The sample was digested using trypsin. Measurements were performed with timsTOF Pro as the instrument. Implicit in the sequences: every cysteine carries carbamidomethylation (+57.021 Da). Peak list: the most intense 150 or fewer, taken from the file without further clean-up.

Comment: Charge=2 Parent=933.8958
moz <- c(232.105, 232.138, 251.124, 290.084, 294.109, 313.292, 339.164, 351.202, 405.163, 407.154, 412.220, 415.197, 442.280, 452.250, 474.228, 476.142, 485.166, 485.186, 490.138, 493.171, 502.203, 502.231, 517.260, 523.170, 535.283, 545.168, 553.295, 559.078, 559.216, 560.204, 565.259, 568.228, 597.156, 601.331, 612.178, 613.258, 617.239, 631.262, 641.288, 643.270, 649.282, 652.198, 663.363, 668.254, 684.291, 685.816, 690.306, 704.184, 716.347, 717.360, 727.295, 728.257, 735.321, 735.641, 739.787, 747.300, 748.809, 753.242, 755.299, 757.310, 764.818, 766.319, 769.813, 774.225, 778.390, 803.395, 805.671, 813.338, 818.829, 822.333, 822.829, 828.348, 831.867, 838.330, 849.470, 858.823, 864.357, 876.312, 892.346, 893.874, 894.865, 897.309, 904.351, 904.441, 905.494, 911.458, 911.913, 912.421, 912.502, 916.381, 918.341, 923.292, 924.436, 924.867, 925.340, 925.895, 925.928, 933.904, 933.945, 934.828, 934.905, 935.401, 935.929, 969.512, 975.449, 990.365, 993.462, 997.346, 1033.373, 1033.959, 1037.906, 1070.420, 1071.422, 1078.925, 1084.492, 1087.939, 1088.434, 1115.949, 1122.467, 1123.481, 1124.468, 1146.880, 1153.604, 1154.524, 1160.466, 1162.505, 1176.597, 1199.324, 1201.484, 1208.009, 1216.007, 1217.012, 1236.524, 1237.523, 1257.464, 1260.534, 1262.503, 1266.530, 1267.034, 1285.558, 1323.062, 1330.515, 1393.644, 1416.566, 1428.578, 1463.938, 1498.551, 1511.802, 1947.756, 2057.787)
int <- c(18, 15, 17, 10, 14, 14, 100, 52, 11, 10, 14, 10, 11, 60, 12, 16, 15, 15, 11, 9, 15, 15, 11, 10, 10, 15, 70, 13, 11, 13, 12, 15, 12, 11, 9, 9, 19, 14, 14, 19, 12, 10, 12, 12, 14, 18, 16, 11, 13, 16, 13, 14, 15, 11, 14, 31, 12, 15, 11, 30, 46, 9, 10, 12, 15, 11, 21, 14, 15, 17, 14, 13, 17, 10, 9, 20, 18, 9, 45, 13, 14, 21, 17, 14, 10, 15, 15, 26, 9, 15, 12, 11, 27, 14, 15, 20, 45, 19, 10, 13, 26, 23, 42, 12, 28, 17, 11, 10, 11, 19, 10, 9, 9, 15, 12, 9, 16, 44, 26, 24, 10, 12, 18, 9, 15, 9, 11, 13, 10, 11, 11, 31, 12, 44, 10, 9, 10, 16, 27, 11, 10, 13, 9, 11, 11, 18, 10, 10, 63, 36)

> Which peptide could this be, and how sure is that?
(-17.03)-QLNYENM(+15.99)DGSYTTFGK
Est. probability: 99%

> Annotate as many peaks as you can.
339.164: b3
351.202: y3
407.154: internal NYE
452.250: y4
502.231: b4
535.283: y5-H2O
553.295: y5
613.258: b5-H2O
631.262: b5
716.347: y6
727.295: b6-H2O
764.818: y13 2+
803.395: y7
813.338: y14-NH3 2+
828.348: b7-CH4SO
864.357: a7
892.346: b7
975.449: y9
990.365: b8-NH3
1122.467: y10
1236.524: y11
1498.551: b13-H2O

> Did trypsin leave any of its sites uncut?
None were missed.

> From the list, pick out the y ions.
y3, y4, y5, y6, y7, y9, y10, y11 and y13.

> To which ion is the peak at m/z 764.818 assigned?
The peak at m/z 764.818 belongs to y13 2+, i.e. the last 13 residues (YENMDGSYTTFGK), charge 2+.